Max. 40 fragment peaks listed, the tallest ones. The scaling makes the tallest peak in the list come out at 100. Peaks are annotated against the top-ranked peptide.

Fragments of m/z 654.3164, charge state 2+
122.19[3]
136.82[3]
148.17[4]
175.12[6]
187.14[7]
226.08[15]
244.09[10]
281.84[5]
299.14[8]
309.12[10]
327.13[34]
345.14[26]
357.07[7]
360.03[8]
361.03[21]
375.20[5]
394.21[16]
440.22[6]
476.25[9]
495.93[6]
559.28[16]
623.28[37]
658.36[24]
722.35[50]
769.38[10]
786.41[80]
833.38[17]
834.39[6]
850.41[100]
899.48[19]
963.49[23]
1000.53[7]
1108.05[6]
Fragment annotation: [(175.12, "y1"), (226.08, "b2-H2O"), (244.09, "b2"), (327.13, "b3-H2O"), (345.14, "b3"), (375.20, "y3"), (440.22, "b4-H2O"), (476.25, "y4"), (559.28, "y5-CH4SO"), (623.28, "y5"), (658.36, "y6-CH4SO"), (722.35, "y6"), (786.41, "y7-CH4SO"), (833.38, "y7-NH3"), (850.41, "y7"), (963.49, "y8")]
Top candidate: ENTIQVM[Oxidation]TAER (almost certain)
Formula: C52H90N16O21S
Error: -0.4 ppm
Share of listed intensity explained: 76%
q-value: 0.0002
Measured neutral mass: 1306.618 Da
Stretches of unproven order: E1-N2, A9-E10

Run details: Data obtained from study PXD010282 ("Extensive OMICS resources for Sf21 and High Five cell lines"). Species listed for the study: Spodoptera frugiperda and Trichoplusia ni. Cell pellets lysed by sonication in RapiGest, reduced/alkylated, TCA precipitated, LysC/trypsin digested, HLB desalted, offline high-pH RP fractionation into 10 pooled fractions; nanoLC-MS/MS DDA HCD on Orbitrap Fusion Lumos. Sample conditions: strain: High Five; material: cells; extract: tryptic peptides, high pH reversed-phase prefractionated; method: MaxQuant Andromeda peak list, HCD FTMS. The proteins had been digested by trypsin. Peaks come from MaxQuant's processed lists, in which most multiply charged fragments are given as 1+.